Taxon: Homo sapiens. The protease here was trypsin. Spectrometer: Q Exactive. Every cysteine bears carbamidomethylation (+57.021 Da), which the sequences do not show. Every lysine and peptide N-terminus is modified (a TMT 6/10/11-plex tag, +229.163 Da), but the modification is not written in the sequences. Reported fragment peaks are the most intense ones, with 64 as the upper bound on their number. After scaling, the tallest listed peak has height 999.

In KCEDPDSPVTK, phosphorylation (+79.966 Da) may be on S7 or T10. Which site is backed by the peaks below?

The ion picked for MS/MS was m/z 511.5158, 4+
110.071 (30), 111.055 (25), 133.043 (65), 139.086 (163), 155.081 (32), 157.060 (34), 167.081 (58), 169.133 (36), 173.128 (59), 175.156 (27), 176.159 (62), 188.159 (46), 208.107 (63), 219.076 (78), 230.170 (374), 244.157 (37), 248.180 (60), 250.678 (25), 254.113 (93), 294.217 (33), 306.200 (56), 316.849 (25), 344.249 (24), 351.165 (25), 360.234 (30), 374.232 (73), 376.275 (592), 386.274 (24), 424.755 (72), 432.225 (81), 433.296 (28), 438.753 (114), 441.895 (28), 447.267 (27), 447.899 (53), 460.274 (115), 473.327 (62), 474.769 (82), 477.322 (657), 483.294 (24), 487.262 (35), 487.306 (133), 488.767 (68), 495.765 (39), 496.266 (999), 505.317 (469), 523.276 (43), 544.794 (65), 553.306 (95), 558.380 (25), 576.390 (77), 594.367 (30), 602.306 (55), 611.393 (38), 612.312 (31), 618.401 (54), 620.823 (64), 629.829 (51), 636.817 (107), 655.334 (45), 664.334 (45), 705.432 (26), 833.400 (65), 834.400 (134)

S7 fits y2 at 477.322 and y3 at 576.390; the alternative, T10, fails to. The modification is placed on S7, which gives KCEDPDS[Phospho]PVTK.

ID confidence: 99%
Peaks accounted for:
376.275: y1
477.322: y2
576.390: y3
294.217: b1(2+)
374.232: b2(2+)
438.753: b3(2+)
496.266: b4(2+)
544.794: b5(2+)
602.306: b6(2+)
558.380: y3-H2O
487.262: b4-H2O(2+)
636.817: b7-H3PO4(2+)
133.043: immonium C(cam)
230.170: whole tag